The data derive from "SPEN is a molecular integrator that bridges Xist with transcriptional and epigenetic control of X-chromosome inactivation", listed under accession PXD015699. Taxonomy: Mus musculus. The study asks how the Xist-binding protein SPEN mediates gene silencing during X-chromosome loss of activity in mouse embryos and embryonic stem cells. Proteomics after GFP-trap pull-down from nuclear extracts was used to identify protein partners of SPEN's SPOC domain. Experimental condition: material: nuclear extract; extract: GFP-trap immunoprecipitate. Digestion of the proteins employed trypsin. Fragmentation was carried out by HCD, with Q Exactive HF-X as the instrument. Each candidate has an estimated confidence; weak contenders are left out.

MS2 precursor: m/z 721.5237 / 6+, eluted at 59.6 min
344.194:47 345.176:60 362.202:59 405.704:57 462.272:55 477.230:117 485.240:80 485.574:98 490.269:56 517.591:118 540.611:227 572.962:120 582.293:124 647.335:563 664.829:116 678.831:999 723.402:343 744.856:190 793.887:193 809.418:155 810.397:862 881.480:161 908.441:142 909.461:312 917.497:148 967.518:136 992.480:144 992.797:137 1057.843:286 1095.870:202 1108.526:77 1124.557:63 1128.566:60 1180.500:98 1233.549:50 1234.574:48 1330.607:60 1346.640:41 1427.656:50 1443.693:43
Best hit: RGPSRYGPQYGHPPPPPPPPDYGPHADSPVLMVYGLDQSK (very likely)
Precursor error: +0.6 ppm
Matched intensity: 56%
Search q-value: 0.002
From protein: Heterogeneous nuclear ribonucleoprotein L (Hnrnpl, Q8R081)
Protein's organism: Mus musculus
Neutral mass: 4323.099 Da
Fragment assignments:
344.194 47 y3-H2O
345.176 60 y3-NH3
362.202 59 y3
405.704 57 y7²⁺
462.272 55 unassigned
477.230 117 y4
485.240 80 b13³⁺
485.574 98 b13³⁺ M+1
490.269 56 unassigned
517.591 118 b14³⁺
540.611 227 unassigned
572.962 120 unassigned
582.293 124 b16³⁺
647.335 563 y6
664.829 116 unassigned
678.831 999 b12²⁺
723.402 343 unassigned
744.856 190 unassigned
793.887 193 unassigned
809.418 155 unassigned
810.397 862 y7
881.480 161 unassigned
908.441 142 unassigned
909.461 312 y8
917.497 148 unassigned
967.518 136 unassigned
992.480 144 unassigned
992.797 137 unassigned
1057.843 286 b30³⁺
1095.870 202 unassigned
1108.526 77 unassigned
1124.557 63 b21²⁺
1128.566 60 unassigned
1180.500 98 unassigned
1233.549 50 unassigned
1234.574 48 unassigned
1330.607 60 unassigned
1346.640 41 unassigned
1427.656 50 unassigned
1443.693 43 unassigned